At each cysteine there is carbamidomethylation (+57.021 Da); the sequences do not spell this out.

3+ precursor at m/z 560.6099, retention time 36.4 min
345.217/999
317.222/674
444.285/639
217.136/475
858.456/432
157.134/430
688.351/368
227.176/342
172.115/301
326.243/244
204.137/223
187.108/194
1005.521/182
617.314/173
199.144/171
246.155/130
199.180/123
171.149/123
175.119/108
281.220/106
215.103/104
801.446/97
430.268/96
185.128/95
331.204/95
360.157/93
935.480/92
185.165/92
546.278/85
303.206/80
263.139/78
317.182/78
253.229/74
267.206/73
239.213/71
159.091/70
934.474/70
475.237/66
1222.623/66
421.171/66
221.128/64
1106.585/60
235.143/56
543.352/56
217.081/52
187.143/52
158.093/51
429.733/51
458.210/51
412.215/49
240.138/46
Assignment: MLDVDTFGIAAAHYR 99%
Formula: C75H114N20O22S; Calculated mass: 1678.8137 Da; Precursor error: -3.5 ppm; Intensity explained: 27%; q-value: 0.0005; Neutral mass: 1678.808 Da; Residues whose order the peaks leave open: M1-D3, V4-D5, H13-Y14
Interpreted peaks:
  158.09 y1-NH3+
  175.12 y1+
  217.14 a2+
  360.16 b3+
  421.17 internal-DTFG
  429.73 y8++
  458.21 y3-NH3+
  475.24 y3+
  546.28 y4+
  617.31 y5+
  688.35 y6+
  801.45 y7+
  858.46 y8+
  1005.52 y9+
  1106.59 y10+

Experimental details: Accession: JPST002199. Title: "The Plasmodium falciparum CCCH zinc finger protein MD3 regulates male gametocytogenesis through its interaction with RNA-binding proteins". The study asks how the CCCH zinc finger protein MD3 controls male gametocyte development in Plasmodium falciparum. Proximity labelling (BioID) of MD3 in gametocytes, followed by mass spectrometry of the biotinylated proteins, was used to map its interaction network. The proteins had been digested by trypsin. Fragmentation | HCD.